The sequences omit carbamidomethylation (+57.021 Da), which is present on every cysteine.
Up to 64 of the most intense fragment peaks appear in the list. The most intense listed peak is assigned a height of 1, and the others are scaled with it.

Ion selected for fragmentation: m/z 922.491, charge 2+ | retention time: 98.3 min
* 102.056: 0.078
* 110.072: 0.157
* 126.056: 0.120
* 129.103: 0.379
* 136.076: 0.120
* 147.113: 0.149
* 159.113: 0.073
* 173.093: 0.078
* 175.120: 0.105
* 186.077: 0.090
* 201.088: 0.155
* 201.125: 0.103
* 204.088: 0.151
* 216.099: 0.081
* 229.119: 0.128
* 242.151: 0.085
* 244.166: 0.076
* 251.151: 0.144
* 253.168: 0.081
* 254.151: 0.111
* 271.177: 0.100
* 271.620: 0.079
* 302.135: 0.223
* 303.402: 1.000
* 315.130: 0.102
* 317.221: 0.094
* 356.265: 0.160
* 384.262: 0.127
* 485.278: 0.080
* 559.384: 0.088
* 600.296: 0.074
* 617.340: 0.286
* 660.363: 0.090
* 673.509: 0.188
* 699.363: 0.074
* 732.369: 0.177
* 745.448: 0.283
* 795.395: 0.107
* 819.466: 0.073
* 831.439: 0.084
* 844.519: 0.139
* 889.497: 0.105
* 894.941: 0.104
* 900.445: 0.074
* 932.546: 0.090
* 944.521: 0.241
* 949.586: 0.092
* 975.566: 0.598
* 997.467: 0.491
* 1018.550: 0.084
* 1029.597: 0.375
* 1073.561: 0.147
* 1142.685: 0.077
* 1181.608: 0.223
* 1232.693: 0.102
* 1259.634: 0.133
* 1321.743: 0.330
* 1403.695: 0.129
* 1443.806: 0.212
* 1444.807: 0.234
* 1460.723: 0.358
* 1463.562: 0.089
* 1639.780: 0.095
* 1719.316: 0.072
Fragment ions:
y1 175.120
y6 617.340
y7 732.369
y8 831.439
y9 944.521
y10 1073.561
y11 1259.634
y13 1403.695
y14 1460.723
b3 271.177
b4 384.262
b3-H2O 253.168
b3-NH3 254.151
a4 356.265
internal AIG 242.151
internal VDS 302.135
imm. E 102.056
Suggested sequence: KAAIGGSWELVDSQGAVR (very high, 99%)
Monoisotopic mass: 1842.9588 Da; Backbone bonds with an ion: 10 of 17; Source protein: AT19154p (Scox, Q9VMX4); Location: 77-94; Organism: Drosophila melanogaster; Measured neutral mass: 1842.967 Da; Residues whose order the peaks leave open: K1-A3, G6-S7, S13-V17

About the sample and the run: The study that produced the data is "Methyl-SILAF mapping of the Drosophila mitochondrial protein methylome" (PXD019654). Organism of origin: Drosophila melanogaster. The protein sample was treated with trypsin for digestion. For these spectra the fragmentation method was HCD.